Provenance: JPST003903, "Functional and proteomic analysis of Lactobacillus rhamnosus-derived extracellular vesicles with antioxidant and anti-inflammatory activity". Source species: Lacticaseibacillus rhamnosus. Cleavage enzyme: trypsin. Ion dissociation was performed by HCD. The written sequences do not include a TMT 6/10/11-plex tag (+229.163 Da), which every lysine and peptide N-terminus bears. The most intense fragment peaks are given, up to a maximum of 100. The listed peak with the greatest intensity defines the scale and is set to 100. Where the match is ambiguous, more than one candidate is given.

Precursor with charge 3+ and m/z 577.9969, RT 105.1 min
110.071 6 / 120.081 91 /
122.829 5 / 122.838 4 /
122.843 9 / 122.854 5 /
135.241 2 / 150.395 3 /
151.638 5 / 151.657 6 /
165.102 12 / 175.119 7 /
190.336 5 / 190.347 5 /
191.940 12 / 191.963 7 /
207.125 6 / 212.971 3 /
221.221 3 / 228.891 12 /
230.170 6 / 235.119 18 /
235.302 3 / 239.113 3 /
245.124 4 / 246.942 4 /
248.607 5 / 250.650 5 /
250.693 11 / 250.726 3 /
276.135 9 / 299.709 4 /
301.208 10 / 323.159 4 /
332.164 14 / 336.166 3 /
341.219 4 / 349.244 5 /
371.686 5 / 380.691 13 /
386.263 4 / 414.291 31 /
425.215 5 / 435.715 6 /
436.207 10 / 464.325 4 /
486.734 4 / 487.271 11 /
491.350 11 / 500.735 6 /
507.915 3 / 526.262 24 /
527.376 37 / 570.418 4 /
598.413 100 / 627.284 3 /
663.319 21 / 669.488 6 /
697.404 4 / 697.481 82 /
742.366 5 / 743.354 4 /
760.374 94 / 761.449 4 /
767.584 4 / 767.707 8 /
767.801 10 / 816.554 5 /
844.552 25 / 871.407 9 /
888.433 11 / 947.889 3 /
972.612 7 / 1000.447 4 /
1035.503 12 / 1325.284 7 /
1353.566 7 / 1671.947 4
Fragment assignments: 175.119 -> y1 +R; 425.215 -> y3 +YS; 526.262 -> y4 +T; 663.319 -> y5 +H; 332.164 -> y5^2; 760.374 -> y6 +P; 380.691 -> y6^2; 888.433 -> y7 +Q; 1035.503 -> y8 +F; 301.208 -> b1 +A; 414.291 -> b2 +I; 527.376 -> b3 +I; 598.413 -> b4 +A; 697.481 -> b5 +V; 844.552 -> b6 +F; 972.612 -> b7 +Q; 245.124 -> y2-NH3; 323.159 -> y5-H2O^2; 742.366 -> y6-H2O; 743.354 -> y6-NH3; 371.686 -> y6-H2O^2; 871.407 -> y7-NH3; 435.715 -> y7-H2O^2; 436.207 -> y7-NH3^2; 570.418 -> a4; 669.488 -> a5; 816.554 -> a6; 207.125 -> internal PH-CO; 235.119 -> internal PH; 239.113 -> internal HT; 276.135 -> internal FQ; 336.166 -> internal PHT; 110.071 -> immonium H; 120.081 -> immonium F; 230.170 -> intact tag
Best candidate: AIIAVFQPHTYSR
Certainty: 0.99
Modified residues: only the fixed ones; Chemical formula: C78[13C]4H127N20[15N]O20; Calculated mass: 1730.9671 Da; Error: +1.0 ppm; Matched intensity: 74%; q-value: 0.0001; Protein's organism: Lacticaseibacillus rhamnosus; Observed mass: 1730.969 Da; Residues whose order the peaks leave open: Y11-S12